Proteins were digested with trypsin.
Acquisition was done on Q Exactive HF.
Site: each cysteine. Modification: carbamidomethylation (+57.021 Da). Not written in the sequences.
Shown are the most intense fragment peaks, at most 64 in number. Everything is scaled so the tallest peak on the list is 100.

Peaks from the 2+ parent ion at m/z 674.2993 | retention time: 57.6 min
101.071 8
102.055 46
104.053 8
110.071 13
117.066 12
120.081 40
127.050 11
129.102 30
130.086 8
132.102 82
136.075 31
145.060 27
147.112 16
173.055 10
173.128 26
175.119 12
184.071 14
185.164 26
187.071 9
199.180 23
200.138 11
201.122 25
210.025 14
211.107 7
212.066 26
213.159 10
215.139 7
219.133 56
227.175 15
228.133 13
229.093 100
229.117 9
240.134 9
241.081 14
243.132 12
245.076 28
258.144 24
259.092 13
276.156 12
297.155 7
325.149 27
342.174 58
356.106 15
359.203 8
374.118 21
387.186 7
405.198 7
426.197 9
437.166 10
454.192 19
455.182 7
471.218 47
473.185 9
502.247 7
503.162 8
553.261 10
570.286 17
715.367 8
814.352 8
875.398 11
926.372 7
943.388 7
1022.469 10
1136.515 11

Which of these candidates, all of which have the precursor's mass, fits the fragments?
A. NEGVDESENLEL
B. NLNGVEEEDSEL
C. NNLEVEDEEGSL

Option C: NNLEVEDEEGSL.

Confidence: 99%
Annotated peaks: 102.06 (imm E) | 117.07 (int. GS-28) | 127.05 (int. GS-18) | 132.10 (y1) | 145.06 (int. GS) | 187.07 (int. EG) | 200.14 (int. NL-28) | 201.12 (y2-18) | 211.11 (int. EV-18) | 212.07 (b2-17) | 215.14 (int. LE-28) | 219.13 (y2) | 228.13 (int. NL) | 229.09 (b2) | 229.12 (int. EV) | 241.08 (int. EE-18) | 243.13 (int. LE) | 245.08 (int. ED) | 258.14 (y3-18) | 259.09 (int. EE) | 276.16 (y3) | 325.15 (b3-17) | 342.17 (b3) | 356.11 (int. EDE-18) | 374.12 (int. EDE) | 387.19 (y4-18) | 405.20 (y4) | 454.19 (b4-17) | 471.22 (b4) | 473.19 (int. EVED) | 503.16 (int. EDEE) | 553.26 (b5-17) | 570.29 (b5) | 814.35 (b7) | 926.37 (b8-17) | 943.39 (b8)